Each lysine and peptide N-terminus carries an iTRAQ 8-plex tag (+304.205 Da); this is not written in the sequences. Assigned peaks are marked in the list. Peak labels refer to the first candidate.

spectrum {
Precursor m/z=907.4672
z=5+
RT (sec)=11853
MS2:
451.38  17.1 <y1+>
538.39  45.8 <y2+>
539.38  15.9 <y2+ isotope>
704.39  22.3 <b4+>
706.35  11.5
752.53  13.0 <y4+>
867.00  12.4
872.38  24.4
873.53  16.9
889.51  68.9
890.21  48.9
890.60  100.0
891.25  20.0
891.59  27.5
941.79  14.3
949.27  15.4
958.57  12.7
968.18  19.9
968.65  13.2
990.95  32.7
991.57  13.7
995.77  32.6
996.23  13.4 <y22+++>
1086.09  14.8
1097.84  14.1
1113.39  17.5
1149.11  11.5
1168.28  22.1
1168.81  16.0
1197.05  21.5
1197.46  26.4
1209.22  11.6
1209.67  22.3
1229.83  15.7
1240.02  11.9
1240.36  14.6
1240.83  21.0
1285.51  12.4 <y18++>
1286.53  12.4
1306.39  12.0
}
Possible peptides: {"VDNALQSGNSQESVTEQDSKDSTYSLSSTLTLSK isolated at M+1": 0.30, "VDNALQSGNSQESVTEQ[Deamidated]DSKDSTYSLSSTLTLSK": 0.05, "VDNALQSGN[Deamidated]SQESVTEQDSKDSTYSLSSTLTLSK": 0.05, "VDNALQSGNSQ[Deamidated]ESVTEQDSKDSTYSLSSTLTLSK": 0.05}
Observed mass: 4532.300 Da (M+1 peak)

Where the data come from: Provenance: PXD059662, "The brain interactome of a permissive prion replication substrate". The sample was sourced from Mus musculus. Conditions of this sample: material: brain; treatment: in vivo formaldehyde crosslinking (transcardiac perfusion); extract: anti-PrP immunoprecipitation eluate (HuM-D18 Fab), tryptic peptides. Proteolysis was carried out with trypsin. Fragmentation: CID; instrument: Orbitrap Fusion. Low-resolution MS/MS; allow 0.5 m/z on fragment masses.